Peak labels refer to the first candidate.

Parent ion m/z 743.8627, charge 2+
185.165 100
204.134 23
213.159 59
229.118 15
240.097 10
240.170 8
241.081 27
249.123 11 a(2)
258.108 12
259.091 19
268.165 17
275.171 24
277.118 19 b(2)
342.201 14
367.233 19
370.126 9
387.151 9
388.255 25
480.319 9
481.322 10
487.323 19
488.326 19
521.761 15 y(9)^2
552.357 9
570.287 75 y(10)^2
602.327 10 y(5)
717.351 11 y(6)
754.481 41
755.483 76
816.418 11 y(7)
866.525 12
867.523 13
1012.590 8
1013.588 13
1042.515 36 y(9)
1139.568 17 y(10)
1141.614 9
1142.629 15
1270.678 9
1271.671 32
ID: FEAPPEVDVAQER
ID confidence: 99%
PTMs: none
Elemental formula: C65H99N17O23
Calculated monoisotopic mass: 1485.7100 Da
Mass error: +0.6 ppm
Cleavages seen: 6 of 12
From protein: Type IV pilus biogenesis protein PilP (SPO1427, Q5LTI7)
Position in protein: 536-548

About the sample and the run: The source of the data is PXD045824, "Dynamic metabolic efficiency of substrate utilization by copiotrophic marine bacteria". Species in the dataset: Alteromonas macleodii and Ruegeria pomeroyi DSS-3. Cleaved with trypsin. The experiment used Orbitrap Fusion as its mass spectrometer.